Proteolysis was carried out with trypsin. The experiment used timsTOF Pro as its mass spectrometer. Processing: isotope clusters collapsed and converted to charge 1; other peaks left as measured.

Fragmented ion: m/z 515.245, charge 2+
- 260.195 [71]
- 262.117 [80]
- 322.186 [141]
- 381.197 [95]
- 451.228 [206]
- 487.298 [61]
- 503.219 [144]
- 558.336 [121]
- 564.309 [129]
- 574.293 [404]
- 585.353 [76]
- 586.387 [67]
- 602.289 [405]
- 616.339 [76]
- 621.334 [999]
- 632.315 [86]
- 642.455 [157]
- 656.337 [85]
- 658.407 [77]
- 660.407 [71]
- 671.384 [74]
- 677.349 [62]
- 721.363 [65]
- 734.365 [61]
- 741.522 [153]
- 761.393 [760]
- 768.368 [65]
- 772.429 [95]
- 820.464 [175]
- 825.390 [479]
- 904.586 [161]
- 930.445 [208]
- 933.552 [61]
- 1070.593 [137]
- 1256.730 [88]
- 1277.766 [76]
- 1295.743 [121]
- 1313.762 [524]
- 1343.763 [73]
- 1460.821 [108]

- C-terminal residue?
  Arginine, symbol R.

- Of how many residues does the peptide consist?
  9 residues in total.

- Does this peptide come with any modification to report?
  Yes, as follows: oxidation on M4.

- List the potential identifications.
  GFGM[Oxidation]GIEFR (prob. 99%)

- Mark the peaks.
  {"262.117": "b3", "322.186": "y2", "451.228": "y3", "564.309": "y4", "621.334": "y5", "761.393": "y7-CH4SO", "768.368": "y6", "825.390": "y7"}